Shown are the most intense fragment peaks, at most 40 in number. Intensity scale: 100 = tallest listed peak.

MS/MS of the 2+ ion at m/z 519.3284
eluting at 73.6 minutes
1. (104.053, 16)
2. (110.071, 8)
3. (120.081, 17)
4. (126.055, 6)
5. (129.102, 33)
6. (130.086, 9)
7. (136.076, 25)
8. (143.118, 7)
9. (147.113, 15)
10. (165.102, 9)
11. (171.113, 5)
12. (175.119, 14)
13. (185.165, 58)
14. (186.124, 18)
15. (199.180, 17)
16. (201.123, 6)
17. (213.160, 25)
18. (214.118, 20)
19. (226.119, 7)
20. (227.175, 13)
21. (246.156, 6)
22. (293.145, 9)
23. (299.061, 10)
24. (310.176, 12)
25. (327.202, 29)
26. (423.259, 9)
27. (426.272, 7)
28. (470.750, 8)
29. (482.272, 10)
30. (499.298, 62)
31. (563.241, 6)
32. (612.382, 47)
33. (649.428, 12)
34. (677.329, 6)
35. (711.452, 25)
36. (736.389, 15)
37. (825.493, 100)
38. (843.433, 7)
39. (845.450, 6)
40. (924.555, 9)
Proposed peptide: IVNVLPQVR
Confidence: near certain, 99%
Modifications: none | Cleavages seen: 6 of 8 | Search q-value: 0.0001 | Protein match: Anti-sigma F factor antagonist, putative (VC_A1087, Q9KKL6) | Location: 76-84 | Taxon: Vibrio cholerae | Stretches of unproven order: P6-V8
Marked peaks:
| m/z | ion |
|---|---|
| 175.119 | y1 |
| 185.165 | a2 |
| 186.124 | int. VN-CO |
| 213.160 | b2 |
| 214.118 | int. VN |
| 226.119 | int. PQ |
| 310.176 | b3-NH3 |
| 327.202 | b3 |
| 426.272 | b4 |
| 482.272 | y4-NH3 |
| 499.298 | y4 |
| 612.382 | y5 |
| 711.452 | y6 |
| 825.493 | y7 |
| 924.555 | y8 |

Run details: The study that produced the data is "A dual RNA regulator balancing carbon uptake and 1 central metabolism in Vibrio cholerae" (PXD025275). In terms of species, the sample is from Vibrio cholerae O1 biovar El Tor str. N16961. Sample details: material: cell lysate immunoprecipitate; genotype: wild type with empty vector control; treatment: anti-FLAG pull-down; medium: LB; time: mid-log phase. Digestion enzyme: trypsin. How were the spectra acquired? On Q Exactive Plus, using HCD.